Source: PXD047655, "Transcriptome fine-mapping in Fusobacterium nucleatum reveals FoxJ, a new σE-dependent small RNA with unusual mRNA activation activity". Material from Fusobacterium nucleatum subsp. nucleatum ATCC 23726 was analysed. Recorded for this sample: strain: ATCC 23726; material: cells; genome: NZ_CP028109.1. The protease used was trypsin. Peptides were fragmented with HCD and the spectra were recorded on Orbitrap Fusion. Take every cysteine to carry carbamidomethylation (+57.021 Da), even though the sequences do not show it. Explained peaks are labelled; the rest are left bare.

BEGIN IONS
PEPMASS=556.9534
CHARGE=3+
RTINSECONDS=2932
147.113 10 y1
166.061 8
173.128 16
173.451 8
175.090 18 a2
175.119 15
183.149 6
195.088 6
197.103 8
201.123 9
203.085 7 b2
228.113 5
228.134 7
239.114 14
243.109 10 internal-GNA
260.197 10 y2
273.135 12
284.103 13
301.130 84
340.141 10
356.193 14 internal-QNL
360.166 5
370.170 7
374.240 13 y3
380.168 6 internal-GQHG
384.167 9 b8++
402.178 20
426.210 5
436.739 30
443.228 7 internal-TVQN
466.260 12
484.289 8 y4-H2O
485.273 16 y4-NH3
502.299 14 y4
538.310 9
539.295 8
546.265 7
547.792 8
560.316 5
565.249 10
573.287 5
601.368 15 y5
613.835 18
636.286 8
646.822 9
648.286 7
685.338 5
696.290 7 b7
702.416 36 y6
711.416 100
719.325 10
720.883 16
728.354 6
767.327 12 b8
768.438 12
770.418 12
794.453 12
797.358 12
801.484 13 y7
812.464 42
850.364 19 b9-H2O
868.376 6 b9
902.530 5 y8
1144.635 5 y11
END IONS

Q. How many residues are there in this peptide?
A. 16 residues in total.

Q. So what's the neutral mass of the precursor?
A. Computed: 1667.838 Da. Method: (m/z − 1.00728) × 3.

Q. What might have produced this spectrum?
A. MAGQHGNATVTVQNLK
Confidence: very strong, 99%